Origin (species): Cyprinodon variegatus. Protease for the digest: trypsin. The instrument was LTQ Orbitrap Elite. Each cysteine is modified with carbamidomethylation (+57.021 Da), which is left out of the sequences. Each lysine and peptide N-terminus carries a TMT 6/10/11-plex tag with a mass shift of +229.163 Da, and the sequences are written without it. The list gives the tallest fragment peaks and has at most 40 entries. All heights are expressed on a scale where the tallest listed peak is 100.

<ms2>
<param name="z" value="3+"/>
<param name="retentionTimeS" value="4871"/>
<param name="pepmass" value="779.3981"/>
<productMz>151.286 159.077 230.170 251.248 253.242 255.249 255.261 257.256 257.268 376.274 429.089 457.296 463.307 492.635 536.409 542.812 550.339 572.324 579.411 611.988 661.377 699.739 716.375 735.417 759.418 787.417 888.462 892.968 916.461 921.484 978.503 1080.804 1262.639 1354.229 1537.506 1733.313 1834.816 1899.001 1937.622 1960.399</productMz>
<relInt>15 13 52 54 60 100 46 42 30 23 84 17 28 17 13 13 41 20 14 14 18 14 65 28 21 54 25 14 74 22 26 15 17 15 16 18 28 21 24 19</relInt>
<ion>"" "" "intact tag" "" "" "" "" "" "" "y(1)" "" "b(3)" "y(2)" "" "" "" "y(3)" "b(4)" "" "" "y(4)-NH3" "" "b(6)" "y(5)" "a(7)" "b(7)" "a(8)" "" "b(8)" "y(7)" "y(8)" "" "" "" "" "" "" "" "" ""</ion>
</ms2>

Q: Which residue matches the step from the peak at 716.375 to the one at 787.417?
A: Gap 71.042: alanine (A), residue mass 71.037.

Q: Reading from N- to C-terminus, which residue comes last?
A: K, that is, lysine.

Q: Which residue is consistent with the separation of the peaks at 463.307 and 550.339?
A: For a gap of 87.032, the match is serine (S), with residue mass 87.032.

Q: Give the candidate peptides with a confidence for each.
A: GVADSGAELGGNTGGEGQSSK
Posterior probability: 99%

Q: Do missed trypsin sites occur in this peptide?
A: None.

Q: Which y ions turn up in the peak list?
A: y1, y2, y3, y5, y7 and y8.

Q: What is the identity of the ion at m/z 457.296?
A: m/z 457.296 is labelled b(3), which refers to the first 3 residues (GVA), charge 1+.

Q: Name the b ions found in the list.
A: b3, b4, b6, b7 and b8.